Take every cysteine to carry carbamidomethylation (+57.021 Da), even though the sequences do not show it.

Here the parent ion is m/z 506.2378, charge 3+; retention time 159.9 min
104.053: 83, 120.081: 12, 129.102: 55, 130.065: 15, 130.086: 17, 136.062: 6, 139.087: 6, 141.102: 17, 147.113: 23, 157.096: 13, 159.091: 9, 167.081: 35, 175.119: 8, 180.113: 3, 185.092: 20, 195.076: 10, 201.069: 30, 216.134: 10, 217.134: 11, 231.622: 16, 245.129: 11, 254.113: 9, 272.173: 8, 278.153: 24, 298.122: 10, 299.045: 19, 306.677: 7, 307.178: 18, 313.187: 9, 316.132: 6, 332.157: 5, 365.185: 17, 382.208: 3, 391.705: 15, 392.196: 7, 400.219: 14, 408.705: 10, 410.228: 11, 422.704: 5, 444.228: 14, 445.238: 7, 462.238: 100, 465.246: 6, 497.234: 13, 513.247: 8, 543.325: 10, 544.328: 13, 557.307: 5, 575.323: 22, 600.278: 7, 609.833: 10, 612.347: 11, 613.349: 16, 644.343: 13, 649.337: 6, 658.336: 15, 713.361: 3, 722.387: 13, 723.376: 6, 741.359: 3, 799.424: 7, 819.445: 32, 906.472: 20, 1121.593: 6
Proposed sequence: MS[Phospho]PSKSPFLPSMK, firm
Calculated mass: 1515.6867 Da
Explained intensity: 73%
Backbone bonds with an ion: 10 of 12
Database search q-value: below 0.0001
Protein match: AT-rich interactive domain-containing protein 1B (ARID1B, Q8NFD5)
Residues: 1637-1649
Observed mass: 1515.692 Da
Assigned peaks:
  462.238 y4
  104.053 imm M
  129.102 y1-H2O
  167.081 int. PS-H2O
  819.445 y7
  201.069 b2-H3PO4
  278.153 y2
  147.113 y1
  575.323 y5
  906.472 y8
  185.092 int. PS
  299.045 b2
  365.185 y3
  130.086 y1-NH3
  231.622 y4^2
  400.219 int. PSKS
  444.228 y4-H2O
  644.343 y12-H3PO4^2
  722.387 y6
  157.096 int. PS-CO
  120.081 imm F
  410.228 y7^2
  217.134 int. PF-CO
  245.129 int. PF
  298.122 b3-H3PO4
  609.833 y11^2
  216.134 int. SK
  313.187 int. PSK
  513.247 b5-H3PO4
  600.278 b6-H3PO4
  1121.593 y10
  316.132 int. PSM
  557.307 y5-H2O
  422.704 b8-H3PO4^2
  332.157 int. SPF

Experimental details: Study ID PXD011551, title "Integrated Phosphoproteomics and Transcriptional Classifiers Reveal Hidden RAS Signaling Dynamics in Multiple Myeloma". Origin (species): Homo sapiens. Sample details: health: multiple myeloma; strain: AMO-1; extract: phosphopeptide enrichment (Fe3+-IMAC). Digestion enzyme: trypsin. Instrument: Q Exactive Plus; fragmentation: HCD.